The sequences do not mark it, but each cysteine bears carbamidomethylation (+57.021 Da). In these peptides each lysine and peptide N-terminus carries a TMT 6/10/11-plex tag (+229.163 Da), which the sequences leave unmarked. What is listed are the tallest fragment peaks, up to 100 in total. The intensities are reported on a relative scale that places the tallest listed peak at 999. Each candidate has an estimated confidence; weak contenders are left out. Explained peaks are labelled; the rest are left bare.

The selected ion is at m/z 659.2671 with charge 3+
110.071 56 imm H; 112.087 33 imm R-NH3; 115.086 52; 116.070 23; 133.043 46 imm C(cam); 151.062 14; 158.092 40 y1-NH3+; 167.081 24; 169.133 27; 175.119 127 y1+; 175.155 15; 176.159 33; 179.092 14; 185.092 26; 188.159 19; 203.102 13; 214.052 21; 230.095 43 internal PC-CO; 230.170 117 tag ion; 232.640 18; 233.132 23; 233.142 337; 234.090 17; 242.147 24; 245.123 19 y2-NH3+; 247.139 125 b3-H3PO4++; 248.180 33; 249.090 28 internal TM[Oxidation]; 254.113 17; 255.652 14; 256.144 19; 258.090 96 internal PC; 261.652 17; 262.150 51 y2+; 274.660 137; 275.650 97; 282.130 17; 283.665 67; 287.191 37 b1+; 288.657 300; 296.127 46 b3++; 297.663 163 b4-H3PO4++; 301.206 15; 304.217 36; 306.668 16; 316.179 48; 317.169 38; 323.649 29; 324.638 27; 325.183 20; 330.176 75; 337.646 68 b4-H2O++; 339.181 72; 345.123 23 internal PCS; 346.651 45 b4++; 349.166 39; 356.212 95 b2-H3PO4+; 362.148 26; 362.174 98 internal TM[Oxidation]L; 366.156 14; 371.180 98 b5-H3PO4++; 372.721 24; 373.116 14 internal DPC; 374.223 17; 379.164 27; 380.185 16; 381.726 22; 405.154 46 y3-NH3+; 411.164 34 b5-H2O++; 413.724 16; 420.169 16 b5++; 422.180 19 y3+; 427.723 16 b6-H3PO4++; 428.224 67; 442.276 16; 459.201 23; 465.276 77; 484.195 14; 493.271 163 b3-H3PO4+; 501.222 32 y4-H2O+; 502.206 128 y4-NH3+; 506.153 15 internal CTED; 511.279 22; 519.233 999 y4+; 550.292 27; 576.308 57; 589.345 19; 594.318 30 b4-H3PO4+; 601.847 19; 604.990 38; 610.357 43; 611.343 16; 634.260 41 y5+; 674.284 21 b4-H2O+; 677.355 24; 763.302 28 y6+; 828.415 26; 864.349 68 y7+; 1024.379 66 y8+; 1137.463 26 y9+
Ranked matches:
#1 GS[Phospho]HTM[Oxidation]LCTEDPCSR	possible, 50%
#2 GSHT[Phospho]M[Oxidation]LCTEDPCSR	possible, 50%
Localization is not certain.
From protein: Desmoglein-3 (DSG3, P32926) | Position in protein: 984-997

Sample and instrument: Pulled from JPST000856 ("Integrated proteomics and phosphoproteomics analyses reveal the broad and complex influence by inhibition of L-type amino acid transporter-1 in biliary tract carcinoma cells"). Sample organism: Homo sapiens. Proteins were subjected to digestion with trypsin. Instrument of acquisition: Q Exactive.